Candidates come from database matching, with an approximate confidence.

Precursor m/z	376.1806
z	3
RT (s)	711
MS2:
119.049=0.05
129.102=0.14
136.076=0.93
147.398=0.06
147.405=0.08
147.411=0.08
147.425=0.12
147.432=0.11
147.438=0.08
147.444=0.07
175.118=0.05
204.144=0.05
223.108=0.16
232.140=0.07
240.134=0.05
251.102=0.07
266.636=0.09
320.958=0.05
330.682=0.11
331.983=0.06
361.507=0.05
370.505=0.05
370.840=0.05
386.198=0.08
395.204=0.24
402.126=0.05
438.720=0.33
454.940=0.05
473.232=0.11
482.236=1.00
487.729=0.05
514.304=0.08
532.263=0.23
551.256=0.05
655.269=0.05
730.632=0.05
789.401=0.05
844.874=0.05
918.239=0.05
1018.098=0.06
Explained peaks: 175.118 [y(1)], 232.140 [y(2)], 395.204 [y(3)], 532.263 [y(4)], 266.636 [y(4)²⁺], 330.682 [y(5)²⁺], 789.401 [y(6)], 438.720 [y(7)²⁺], 482.236 [y(8)²⁺], 251.102 [b(2)], 386.198 [y(6)-H2O²⁺], 473.232 [y(8)-H2O²⁺], 223.108 [a(2)], 370.505 [precursor-NH3³⁺], 136.076 [imm. Y], 370.840 [precursor-NH3³⁺ 13C]
Peptide call: YSSEKHYGR
Assignment confidence: 0.99
Theoretical neutral mass: 1125.5203 Da
Precursor error: -0.3 ppm
Matched intensity: 70%
Order not fixed by the main ion series: none

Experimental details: The sample: run type: standard. Tandem mass spectra were obtained by HCD. No biological sample was used; the peptides were synthesised.